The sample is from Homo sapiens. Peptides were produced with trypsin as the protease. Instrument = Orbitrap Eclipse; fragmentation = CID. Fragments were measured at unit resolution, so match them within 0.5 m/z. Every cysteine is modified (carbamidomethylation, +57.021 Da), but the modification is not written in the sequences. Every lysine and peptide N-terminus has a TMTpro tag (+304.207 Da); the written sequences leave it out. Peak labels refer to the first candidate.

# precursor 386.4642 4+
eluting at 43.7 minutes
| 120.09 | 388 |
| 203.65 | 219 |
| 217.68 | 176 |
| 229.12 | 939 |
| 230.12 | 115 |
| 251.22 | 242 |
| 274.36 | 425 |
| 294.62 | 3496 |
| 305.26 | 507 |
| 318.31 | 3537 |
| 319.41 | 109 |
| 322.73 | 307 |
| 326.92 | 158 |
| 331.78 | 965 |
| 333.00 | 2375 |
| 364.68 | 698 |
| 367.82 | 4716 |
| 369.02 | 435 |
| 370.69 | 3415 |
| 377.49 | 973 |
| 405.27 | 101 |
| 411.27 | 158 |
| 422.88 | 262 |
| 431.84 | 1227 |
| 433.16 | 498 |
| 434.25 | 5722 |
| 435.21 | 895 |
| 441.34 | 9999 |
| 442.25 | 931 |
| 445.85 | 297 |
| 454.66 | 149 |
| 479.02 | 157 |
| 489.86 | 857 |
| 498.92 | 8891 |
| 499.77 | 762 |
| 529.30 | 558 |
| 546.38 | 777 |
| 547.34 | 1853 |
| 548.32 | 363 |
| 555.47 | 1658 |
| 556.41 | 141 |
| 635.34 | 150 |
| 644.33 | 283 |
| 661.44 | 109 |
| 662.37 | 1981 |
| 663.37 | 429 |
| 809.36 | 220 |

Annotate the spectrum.
y5 at 635.34, y5++ at 318.31, y6++ +V at 367.82, y7++ +F at 441.34, y7+++ at 294.62, y8++ +D at 498.92, y8+++ at 333.00, y9++ +L at 555.47, y9+++ at 370.69, b1 +E at 434.25, b2 +L at 547.34, b3 +D at 662.37, b3++ at 331.78, b4 +F at 809.36, y9-H2O++ at 546.38, b2-H2O at 529.30, b3-H2O at 644.33, b5-H2O++ at 445.85, imm. F at 120.09, b1 13C at 435.21, b3 13C at 663.37

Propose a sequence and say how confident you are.
1. ELDFVSHHVR [99%]

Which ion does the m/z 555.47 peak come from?
The ion y9++ accounts for m/z 555.47: the last 9 residues (LDFVSHHVR), charge 2+.